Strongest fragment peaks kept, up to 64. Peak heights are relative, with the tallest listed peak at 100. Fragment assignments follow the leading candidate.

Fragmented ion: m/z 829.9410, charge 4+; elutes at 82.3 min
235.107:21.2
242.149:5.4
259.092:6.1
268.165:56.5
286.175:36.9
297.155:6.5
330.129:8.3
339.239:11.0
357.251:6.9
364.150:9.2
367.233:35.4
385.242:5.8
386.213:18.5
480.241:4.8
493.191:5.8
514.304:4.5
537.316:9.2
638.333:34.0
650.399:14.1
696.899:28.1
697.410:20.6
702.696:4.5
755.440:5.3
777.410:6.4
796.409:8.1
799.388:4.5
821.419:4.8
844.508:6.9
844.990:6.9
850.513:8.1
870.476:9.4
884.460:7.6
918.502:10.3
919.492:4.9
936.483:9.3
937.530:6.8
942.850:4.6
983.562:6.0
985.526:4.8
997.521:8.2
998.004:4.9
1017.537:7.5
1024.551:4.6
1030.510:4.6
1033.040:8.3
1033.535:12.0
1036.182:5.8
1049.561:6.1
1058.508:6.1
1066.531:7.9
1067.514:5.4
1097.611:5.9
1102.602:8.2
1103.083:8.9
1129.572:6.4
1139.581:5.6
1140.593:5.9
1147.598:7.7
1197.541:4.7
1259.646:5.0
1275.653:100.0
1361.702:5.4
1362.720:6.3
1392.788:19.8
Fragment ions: 537.316 = y4 | 650.399 = y5 | 850.513 = y7 | 937.530 = y8 | 702.696 = y18+++ | 884.460 = b8 | 777.410 = b13++ | 997.521 = b17++ | 1033.040 = b18++ | 1033.535 = b18++ iso1
Peptide call: VLEKDAEVIVDWRPLDDALDSSSILYARK, fairly high
Cleavages seen: 9 of 28
Organism: Homo sapiens
Neutral mass: 3315.735 Da

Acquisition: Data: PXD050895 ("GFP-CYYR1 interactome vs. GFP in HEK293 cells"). This sample is of Homo sapiens origin. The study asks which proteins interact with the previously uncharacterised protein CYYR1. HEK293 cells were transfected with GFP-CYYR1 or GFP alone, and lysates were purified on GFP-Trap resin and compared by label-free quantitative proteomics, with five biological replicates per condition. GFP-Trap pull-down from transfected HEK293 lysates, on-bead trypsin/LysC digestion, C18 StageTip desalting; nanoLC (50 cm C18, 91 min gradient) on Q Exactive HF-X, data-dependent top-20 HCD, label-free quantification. Experimental condition: strain: HEK293; material: cell lysate; extract: GFP-Trap affinity pull-down. Proteolytic enzyme: trypsin. Instrument: Q Exactive HF-X; fragmentation: HCD.